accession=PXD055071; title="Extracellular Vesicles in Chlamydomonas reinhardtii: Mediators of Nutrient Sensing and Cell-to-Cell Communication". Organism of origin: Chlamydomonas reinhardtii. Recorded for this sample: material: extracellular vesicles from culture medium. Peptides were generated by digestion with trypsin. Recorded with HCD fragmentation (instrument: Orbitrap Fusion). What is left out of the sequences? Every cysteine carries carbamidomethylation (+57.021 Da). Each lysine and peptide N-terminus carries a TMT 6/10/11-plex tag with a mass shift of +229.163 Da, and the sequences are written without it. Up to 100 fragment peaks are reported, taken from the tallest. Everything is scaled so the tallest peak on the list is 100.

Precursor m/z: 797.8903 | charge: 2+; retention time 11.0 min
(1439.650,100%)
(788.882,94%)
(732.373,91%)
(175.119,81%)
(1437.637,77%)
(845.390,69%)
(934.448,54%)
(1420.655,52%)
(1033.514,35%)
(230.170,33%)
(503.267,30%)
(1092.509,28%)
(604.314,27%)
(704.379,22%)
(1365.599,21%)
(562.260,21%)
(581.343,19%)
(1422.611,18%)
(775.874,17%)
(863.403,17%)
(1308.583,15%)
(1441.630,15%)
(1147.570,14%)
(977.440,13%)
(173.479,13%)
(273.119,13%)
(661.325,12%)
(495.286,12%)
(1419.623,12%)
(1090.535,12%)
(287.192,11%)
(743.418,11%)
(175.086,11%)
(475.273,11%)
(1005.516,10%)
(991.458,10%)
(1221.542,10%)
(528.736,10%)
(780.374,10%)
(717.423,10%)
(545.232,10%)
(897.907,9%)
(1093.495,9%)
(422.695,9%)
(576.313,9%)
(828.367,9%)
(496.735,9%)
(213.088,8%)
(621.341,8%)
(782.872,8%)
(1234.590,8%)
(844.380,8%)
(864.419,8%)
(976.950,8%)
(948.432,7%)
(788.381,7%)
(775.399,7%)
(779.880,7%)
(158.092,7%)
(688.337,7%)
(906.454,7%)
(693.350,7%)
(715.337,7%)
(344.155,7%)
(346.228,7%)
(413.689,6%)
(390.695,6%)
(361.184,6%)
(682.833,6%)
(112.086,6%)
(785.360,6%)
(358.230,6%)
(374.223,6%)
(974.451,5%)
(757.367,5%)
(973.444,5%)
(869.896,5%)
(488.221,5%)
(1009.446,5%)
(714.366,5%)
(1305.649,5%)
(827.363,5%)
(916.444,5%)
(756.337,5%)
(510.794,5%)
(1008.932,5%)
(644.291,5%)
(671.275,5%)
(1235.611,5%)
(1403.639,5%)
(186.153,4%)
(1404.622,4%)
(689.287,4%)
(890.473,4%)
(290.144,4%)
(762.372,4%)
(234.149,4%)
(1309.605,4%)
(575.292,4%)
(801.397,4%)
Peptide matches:
* GSETQW[Oxidation]VGGSADR (90%)
PTMs: oxidation on W6; Calculated mass: 1593.7586 Da; Error: +4.7 ppm; Intensity explained: 57%; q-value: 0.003; Protein's organism: Chlamydomonas reinhardtii; Order not fixed by the main ion series: none
Assignments:
112.086 imm(R-NH3)
158.092 y1-NH3
175.119 y1
230.170 cleaved tag
273.119 y2-NH3
287.192 b1
290.144 y2
344.155 y3-NH3
346.228 a2
361.184 y3
374.223 b2
475.273 a3
503.267 b3
545.232 y6-NH3
562.260 y6
604.314 b4
661.325 y7
704.379 a5
714.366 b5-H2O
732.373 b5
788.882 prec-H2O++
845.390 y8-H2O
863.403 y8
906.454 a6
916.444 b6-H2O
934.448 b6
973.444 y9-H2O
974.451 y9-H2O M+1
991.458 y9
1005.516 a7
1033.514 b7
1090.535 b8
1092.509 y10
1147.570 b9
1221.542 y11
1234.590 b10
1308.583 y12
1403.639 b12-NH3
1420.655 b12